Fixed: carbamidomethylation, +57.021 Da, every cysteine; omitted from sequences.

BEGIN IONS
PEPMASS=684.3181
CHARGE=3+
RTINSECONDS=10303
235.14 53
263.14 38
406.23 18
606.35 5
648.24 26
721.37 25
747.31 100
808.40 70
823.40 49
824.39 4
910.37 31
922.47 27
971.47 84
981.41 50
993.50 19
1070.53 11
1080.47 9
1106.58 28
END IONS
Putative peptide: HYAEM[Oxidation]VYAVYSDSLSTAK, probability 70%; else HYTDMVYAVYSDSLSTAK, probability 20%
Another sequence also explains some of the peaks.
Observed mass: 2049.932 Da
Peak annotations for the first candidate: 235.14 int VY-CO, 263.14 int VY, 406.23 y4, 606.35 y6, 648.24 b5, 721.37 y7, 747.31 b6, 808.40 y8, 910.37 b7, 971.47 y9, 981.41 b8, 1070.53 y10, 1080.47 b9

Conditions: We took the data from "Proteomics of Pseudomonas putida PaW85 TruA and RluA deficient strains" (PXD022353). Taxon: Pseudomonas putida KT2440. Sample conditions: strain: PaW85 (KT2440 isogenic); material: whole cells; genotype: rluA deletion; medium: M9 glucose + casamino acids; time: mid-log phase. The digestion used trypsin. Analysis was carried out on LTQ Orbitrap XL.